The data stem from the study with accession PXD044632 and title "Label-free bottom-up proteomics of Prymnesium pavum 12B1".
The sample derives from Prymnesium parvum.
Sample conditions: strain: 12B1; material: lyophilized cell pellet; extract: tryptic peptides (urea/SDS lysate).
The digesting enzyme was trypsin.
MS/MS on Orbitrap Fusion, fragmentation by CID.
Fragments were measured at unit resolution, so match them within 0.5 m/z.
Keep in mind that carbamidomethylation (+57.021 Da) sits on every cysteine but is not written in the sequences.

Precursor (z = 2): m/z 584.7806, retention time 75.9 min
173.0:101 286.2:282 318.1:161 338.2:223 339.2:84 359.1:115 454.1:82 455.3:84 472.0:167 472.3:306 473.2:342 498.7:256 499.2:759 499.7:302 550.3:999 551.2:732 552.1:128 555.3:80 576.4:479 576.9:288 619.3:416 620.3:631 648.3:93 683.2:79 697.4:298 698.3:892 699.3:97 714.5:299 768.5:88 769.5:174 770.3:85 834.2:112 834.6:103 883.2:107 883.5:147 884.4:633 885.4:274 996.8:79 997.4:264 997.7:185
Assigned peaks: 338.2 = y2 +YR | 550.3 = y4 +PD | 697.4 = y5 +F | 768.5 = y6 +A | 883.5 = y7 +D | 499.2 = y8++ +I | 173.0 = b2 +TA | 286.2 = b3 +I | 472.3 = b5 +DA | 619.3 = b6 +F | 698.3 = b7-H2O | 699.3 = b7-H2O M+1
Possible identities: {"TAIDAFPDYR": "near certain, 99%"}
Calculated monoisotopic mass: 1167.5560 Da; Mass error: -8.0 ppm; Protein match: V-type proton ATPase subunit (AB1Y20_019006, A0AB34JRY3); Position in protein: 261-270; Taxon: Prymnesium parvum